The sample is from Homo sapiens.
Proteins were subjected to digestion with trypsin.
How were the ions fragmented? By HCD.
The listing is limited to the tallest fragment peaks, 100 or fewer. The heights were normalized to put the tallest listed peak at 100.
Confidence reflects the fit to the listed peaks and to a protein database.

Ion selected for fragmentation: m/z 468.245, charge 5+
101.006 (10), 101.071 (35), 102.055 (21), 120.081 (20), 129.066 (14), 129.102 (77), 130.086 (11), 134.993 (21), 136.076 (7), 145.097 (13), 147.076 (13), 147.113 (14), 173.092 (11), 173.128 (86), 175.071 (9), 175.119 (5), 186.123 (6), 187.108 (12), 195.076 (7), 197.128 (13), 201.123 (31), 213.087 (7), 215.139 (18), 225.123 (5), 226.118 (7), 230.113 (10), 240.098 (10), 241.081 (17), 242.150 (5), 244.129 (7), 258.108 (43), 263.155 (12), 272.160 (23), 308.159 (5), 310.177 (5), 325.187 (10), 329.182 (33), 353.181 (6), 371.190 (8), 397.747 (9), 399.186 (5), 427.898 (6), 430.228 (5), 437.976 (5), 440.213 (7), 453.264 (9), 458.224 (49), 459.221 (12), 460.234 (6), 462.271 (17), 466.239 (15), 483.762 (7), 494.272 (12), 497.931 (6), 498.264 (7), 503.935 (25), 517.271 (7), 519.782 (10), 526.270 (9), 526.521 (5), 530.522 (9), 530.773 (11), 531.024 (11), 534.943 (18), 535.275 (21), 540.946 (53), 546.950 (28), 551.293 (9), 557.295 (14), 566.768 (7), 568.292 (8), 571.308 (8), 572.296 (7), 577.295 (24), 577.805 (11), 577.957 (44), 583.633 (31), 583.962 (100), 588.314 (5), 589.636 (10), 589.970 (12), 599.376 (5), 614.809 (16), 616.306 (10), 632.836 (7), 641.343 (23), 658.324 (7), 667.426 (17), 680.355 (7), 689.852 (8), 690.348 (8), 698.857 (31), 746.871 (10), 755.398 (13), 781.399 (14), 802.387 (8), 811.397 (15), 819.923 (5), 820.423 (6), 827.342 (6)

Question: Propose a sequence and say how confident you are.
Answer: SIQEIQELDKDDESLRKYK
Estimated confidence: near certain

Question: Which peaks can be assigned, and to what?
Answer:
147.113  y1
310.177  y2
397.747  y6^2
462.271  y7^2
519.782  y8^2
577.295  y9^2
641.343  y10^2
427.898  y10^3
698.857  y11^2
466.239  y11^3
755.398  y12^2
503.935  y12^3
819.923  y13^2
546.950  y13^3
589.636  y14^3
201.123  b2
329.182  b3
458.224  b4
571.308  b5
129.102  y1-H2O
130.086  y1-NH3
147.076  y2-NH3^2
453.264  y7-H2O^2
568.292  y9-H2O^2
632.836  y10-NH3^2
689.852  y11-H2O^2
690.348  y11-NH3^2
440.213  b4-H2O
173.128  a2
430.228  a4
353.181  int(IQE-H2O)
371.190  int(IQE)
101.071  imm Q
102.055  imm E
136.076  imm Y
589.970  y14^3+i
820.423  y13^2+i